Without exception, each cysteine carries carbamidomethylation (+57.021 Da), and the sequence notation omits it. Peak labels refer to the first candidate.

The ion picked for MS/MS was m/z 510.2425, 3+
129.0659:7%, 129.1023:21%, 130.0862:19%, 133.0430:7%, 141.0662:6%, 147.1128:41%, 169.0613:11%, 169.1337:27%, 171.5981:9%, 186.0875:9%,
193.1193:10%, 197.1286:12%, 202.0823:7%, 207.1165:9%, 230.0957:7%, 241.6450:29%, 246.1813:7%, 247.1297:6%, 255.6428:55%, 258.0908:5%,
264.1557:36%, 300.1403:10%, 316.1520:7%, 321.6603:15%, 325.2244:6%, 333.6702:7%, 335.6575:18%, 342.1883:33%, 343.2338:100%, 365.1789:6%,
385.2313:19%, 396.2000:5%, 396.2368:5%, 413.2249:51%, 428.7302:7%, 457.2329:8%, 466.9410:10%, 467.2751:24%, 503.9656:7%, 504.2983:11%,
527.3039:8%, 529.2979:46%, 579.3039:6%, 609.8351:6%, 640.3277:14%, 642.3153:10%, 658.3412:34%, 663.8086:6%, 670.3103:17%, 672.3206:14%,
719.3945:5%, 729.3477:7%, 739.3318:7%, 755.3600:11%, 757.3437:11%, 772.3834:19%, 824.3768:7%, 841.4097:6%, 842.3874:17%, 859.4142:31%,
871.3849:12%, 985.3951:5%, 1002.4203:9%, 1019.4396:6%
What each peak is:
mz,ion
147.1128,y1 +K
246.1813,y2 +V
343.2338,y3 +P
529.2979,y5 +GE
658.3412,y6 +E
772.3834,y7 +N
859.4142,y8 +S
1019.4396,y9 +C
672.3206,y12++ +RAP
186.0875,b2 +GQ
342.1883,b3 +R
171.5981,b3++
413.2249,b4 +A
207.1165,b4++
255.6428,b5++ +P
670.3103,b6 +C
335.6575,b6++
757.3437,b7 +S
871.3849,b8 +N
129.1023,y1-H2O
130.0862,y1-NH3
325.2244,y3-H2O
640.3277,y6-H2O
755.3600,y7-NH3
841.4097,y8-H2O
842.3874,y8-NH3
1002.4203,y9-NH3
663.8086,y12-NH3++
169.0613,b2-NH3
396.2000,b4-NH3
247.1297,b5-NH3++
739.3318,b7-H2O
385.2313,a4
642.3153,a6
729.3477,a7
169.1337,internal PV-CO
197.1286,internal PV
202.0823,internal SN
230.0957,internal PC-CO
258.0908,internal PC
133.0430,imm C(cam)
Top hit: GQRAPCSNEGEPVK
Confidence: very strong, 99%
PTMs: only the fixed ones | Elemental formula: C61H101N21O23S | Calculated monoisotopic mass: 1527.7100 Da | Backbone bonds with an ion: 11 of 13 | Neutral mass: 1527.706 Da

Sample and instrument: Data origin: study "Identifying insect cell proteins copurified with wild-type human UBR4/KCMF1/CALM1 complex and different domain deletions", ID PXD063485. Organism: Trichoplusia ni. Experimental condition: strain: High Five cells; material: purified recombinant human UBR4/KCMF1/CALM1 complex with copurified insect proteins; extract: HisTrap affinity and size-exclusion purification. Enzymatic digestion was performed using trypsin. Acquisition details: instrument Orbitrap Exploris 480, fragmentation HCD.